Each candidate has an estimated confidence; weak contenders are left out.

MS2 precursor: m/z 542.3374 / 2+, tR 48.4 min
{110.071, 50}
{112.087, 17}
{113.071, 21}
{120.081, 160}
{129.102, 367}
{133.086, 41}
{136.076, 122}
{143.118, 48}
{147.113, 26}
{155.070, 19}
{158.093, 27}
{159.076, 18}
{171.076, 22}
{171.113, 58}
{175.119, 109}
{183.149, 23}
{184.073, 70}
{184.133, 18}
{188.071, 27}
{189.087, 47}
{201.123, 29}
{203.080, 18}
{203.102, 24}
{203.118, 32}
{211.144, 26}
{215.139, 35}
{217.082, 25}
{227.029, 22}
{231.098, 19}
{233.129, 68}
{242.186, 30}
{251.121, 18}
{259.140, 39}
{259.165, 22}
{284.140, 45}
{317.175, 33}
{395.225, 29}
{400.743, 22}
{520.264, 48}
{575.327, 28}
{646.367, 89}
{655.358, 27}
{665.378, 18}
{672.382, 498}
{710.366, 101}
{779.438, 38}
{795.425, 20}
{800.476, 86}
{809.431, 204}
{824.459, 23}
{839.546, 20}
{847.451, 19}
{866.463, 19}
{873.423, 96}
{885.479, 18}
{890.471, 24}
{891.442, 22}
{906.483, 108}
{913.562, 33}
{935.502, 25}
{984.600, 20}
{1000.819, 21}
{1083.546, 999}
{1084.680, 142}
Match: VALKPWITR 99%
Modified residues: none
Elemental formula: C52H86N14O11
Share of listed intensity explained: 22%
Bonds covered: 6 of 8
Protein: Fms-related tyrosine kinase 3 ligand (FLT3LG, P49771)
Stretches of unproven order: W6-T8
Peak annotations:
- y1, 175.119
- y4, 575.327
- y5, 672.382
- y6, 800.476
- y6^2, 400.743
- y7, 913.562
- y8, 984.600
- b2, 171.113
- y1-NH3, 158.093
- y2-NH3, 259.140
- y5-NH3, 655.358
- a2, 143.118
- immonium R-NH3, 112.087

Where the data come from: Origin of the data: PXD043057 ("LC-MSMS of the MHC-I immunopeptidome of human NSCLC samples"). The sample is from Homo sapiens. Sample details: material: lung tumor tissue; clinical group: non-small cell lung carcinoma; extract: MHC class I immunoprecipitation (W6/32), eluted peptides. Protease digestion: not performed. The spectra were recorded on orbitrap.